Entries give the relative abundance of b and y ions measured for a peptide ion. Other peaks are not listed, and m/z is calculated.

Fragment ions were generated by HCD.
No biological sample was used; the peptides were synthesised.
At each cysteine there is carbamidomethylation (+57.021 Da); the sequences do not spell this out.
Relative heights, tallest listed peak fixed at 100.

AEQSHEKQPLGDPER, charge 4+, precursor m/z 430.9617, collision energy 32
175.1190=22.5 <y1>,
201.0870=13.7 <b2>,
201.1108=16.8 <y3 2+>,
304.1616=7.3 <y2>,
392.2034=6.8 <y7 2+>,
401.2143=100.0 <y3>,
573.2627=40.6 <y5>,
686.3468=9.1 <y6>,
783.3995=15.3 <y7>

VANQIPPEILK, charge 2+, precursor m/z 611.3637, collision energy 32
147.1128=1.7 <y1>,
171.1128=5.7 <b2>,
260.1969=1.7 <y2>,
285.1557=5.2 <b3>,
348.7182=2.1 <y6 2+>,
373.2809=1.8 <y3>,
413.2143=14.0 <b4>,
502.3235=1.0 <y4>,
526.2984=4.4 <b5>,
599.3763=6.1 <y5>,
696.4291=100.0 <y6>,
809.5131=13.3 <y7>,
937.5717=1.3 <y8>,
1051.6146=2.2 <y9>,
1122.6517=1.0 <y10>

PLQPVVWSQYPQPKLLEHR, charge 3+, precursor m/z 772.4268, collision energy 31
175.1190=23.5 <y1>,
211.1441=36.7 <b2>,
312.1779=16.7 <y2>,
339.2027=50.1 <b3>,
436.2554=5.2 <b4>,
441.2205=4.1 <y3>,
446.7718=6.5 <y7 2+>,
535.3239=3.4 <b5>,
554.3045=7.6 <y4>,
559.3275=15.9 <y9 2+>,
634.3923=5.0 <b6>,
640.8591=8.8 <y10 2+>,
667.3886=8.5 <y5>,
704.8884=5.7 <y11 2+>,
748.4044=19.8 <y12 2+>,
841.4441=36.6 <y13 2+>,
890.9783=26.1 <y14 2+>,
892.5363=26.3 <y7>,
940.5125=9.6 <y15 2+>,
989.0389=100.0 <y16 2+>,
1053.0681=6.7 <y17 2+>,
1117.6477=52.9 <y9>,
1280.7109=10.3 <y10>,
1408.7695=4.1 <y11>,
1495.8016=8.5 <y12>,
1681.8809=5.4 <y13>

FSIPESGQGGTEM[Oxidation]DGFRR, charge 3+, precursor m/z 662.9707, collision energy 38
175.1190=100.0 <y1>,
235.1077=60.9 <b2>,
268.1586=33.4 <y4 2+>,
535.3099=99.9 <y4>,
571.2564=13.9 <y10 2+>,
663.7964=11.6 <y12 2+>,
707.3124=44.8 <y13 2+>,
771.8337=40.8 <y14 2+>,
820.3601=78.3 <y15 2+>,
920.4182=4.3 <y17 2+>,
1061.4899=5.7 <b11>

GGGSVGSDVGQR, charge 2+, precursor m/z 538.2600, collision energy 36
115.0502=4.3 <b2>,
172.0717=5.5 <b3>,
175.1190=5.9 <y1>,
259.1037=10.9 <b4>,
303.1775=0.9 <y2>,
331.1668=0.9 <y6 2+>,
358.1721=1.3 <b5>,
360.1990=9.8 <y3>,
409.2118=0.6 <y8 2+>,
415.1936=0.3 <b6>,
459.2674=30.7 <y4>,
574.2944=7.3 <y5>,
661.3264=15.8 <y6>,
718.3478=100.0 <y7>,
817.4163=19.8 <y8>,
904.4483=2.5 <y9>,
961.4697=1.2 <y10>

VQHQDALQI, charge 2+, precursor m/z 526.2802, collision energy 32
132.1019=32.6 <y1>,
260.1605=14.6 <y2>,
304.6430=11.2 <b5 2+>,
340.1616=15.7 <b6 2+>,
365.1932=11.3 <b3>,
608.2787=32.2 <b5>,
679.3158=100.0 <b6>,
792.3999=62.5 <b7>

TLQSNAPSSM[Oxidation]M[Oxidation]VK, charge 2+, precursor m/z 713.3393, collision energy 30
147.1128=11.0 <y1>,
215.1390=25.7 <b2>,
246.1812=2.6 <y2>,
343.1976=14.9 <b3>,
393.2166=5.4 <y3>,
406.1880=11.5 <y7 2+>,
430.2296=5.4 <b4>,
540.2520=4.6 <y4>,
544.2725=2.9 <b5>,
606.2734=7.4 <y11 2+>,
615.3097=12.2 <b6>,
627.2841=6.5 <y5>,
714.3161=10.5 <y6>,
811.3688=100.0 <y7>,
882.4059=33.3 <y8>,
996.4489=14.9 <y9>,
1083.4810=35.7 <y10>,
1211.5394=5.6 <y11>

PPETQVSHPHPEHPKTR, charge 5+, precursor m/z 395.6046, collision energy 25
175.1190=2.9 <y1>,
195.1128=9.5 <b2>,
251.1608=100.0 <y4 2+>,
276.1666=13.7 <y2>,
288.8277=51.4 <y7 3+>,
319.6903=16.1 <y5 2+>,
324.1554=17.2 <b3>,
366.8650=25.8 <y9 3+>,
370.8491=3.6 <b10 3+>,
404.2616=18.4 <y3>,
412.5513=32.0 <y10 3+>,
425.2031=21.7 <b4>,
432.7379=66.7 <y7 2+>,
441.5619=88.7 <y11 3+>,
446.2142=3.2 <b12 3+>,
474.5847=68.7 <y12 3+>,
491.9005=6.0 <b13 3+>,
501.3144=31.1 <y4>,
549.7938=95.3 <y9 2+>,
550.9535=9.0 <y14 3+>,
553.2617=32.2 <b5>,
555.7700=9.9 <b10 2+>,
638.3733=6.9 <y5>,
661.8392=6.8 <y11 2+>,
668.8177=9.9 <b12 2+>,
767.4158=3.3 <y6>,
864.4686=41.4 <y7>,
876.4210=4.9 <b8>

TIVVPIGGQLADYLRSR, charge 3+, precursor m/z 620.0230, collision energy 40
175.1190=34.6 <y1>,
215.1390=100.0 <b2>,
262.1510=6.5 <y2>,
314.2074=35.7 <b3>,
347.7034=6.1 <y5 2+>,
413.2758=2.4 <b4>,
589.8174=6.0 <y10 2+>,
618.3282=19.7 <y11 2+>,
674.8702=14.3 <y12 2+>,
694.3995=19.2 <y5>,
723.3966=86.3 <y13 2+>,
772.9308=8.8 <y14 2+>,
822.4650=16.6 <y15 2+>,
880.4636=4.6 <y7>,
1235.6492=4.5 <y11>